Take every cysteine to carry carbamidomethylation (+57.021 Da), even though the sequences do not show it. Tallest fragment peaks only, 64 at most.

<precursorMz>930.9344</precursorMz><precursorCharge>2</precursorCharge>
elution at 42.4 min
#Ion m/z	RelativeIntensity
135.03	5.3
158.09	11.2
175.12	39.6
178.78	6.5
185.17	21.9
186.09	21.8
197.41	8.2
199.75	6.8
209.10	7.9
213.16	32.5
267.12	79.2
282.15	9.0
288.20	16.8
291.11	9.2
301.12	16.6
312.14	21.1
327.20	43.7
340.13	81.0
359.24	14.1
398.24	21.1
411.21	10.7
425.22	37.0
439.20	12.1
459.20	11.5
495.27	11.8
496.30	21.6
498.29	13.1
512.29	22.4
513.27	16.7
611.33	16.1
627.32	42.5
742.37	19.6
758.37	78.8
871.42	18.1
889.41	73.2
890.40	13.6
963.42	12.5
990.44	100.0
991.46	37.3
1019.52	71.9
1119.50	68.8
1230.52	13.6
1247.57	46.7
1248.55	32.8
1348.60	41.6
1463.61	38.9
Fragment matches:
990.44	y8
758.37	y6
889.41	y7
1119.50	y9
1247.57	y10
327.20	b3
1348.60	y11
175.12	y1
1463.61	y12
213.16	b2
185.17	a2
186.09	int(NA)
496.30	y4
398.24	b4
742.37	b7
871.42	b8
288.20	y2
513.27	b5
301.12	int(NAD)
611.33	y5
359.24	y3
1230.52	y10-17
158.09	y1-17
Proposed sequence: VLNADTQETMM[+15.9949]DHALR
Confidence: moderate
Could also be: VLNADTQETM[+15.9949]MDHALR (very low)
From protein: Amyloid-beta A4 precursor protein-binding family A member 2 (APBA2, Q99767) | Organism: Homo sapiens | Precursor neutral mass: 1859.854 Da

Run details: organism=Homo sapiens. Protein digestion was performed with trypsin. Precursors were fragmented using HCD.